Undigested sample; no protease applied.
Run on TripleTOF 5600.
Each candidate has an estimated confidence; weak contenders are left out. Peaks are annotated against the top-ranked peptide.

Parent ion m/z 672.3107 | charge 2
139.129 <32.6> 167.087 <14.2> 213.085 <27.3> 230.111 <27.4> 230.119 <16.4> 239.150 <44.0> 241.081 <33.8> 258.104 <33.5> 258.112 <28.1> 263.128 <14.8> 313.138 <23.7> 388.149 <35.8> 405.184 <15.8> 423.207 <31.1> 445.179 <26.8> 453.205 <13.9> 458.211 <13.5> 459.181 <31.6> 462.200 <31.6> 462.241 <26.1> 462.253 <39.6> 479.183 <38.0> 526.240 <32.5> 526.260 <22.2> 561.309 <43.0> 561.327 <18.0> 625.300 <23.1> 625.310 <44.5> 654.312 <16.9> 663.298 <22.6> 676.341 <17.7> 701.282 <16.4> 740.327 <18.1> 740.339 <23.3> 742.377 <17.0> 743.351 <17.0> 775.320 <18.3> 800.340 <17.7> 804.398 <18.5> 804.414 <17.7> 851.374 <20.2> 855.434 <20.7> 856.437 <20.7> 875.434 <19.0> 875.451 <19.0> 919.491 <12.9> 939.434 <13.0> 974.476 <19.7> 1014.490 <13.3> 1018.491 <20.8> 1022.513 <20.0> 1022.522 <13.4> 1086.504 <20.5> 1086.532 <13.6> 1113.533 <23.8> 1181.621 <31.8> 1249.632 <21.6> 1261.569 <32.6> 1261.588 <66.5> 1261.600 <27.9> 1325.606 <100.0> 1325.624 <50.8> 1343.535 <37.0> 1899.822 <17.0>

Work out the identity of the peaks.
526.240 y4 | 625.310 y5 +V | 740.339 y6 +D | 939.434 y8 +AQ | 1086.504 y9 +F | 258.112 b2 +QE | 405.184 b3 +F | 676.341 y6-CH4SO | 804.398 y7-CH4SO | 851.374 y7-NH3 | 875.434 y8-CH4SO | 241.081 b2-NH3 | 388.149 b3-NH3 | 458.211 b4-H2O | 459.181 b4-NH3 | 701.282 b6-H2O | 230.111 a2 | 663.298 precursor-H2O++ | 462.200 internal-FAQD

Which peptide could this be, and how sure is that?
QEFAQDVGRM(+15.99)F
Assignment confidence: high

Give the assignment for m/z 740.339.
The peak at m/z 740.339 comes from y6, that is, the last 6 residues (DVGRMF), charge 1+.

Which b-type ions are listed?
b2 and b3.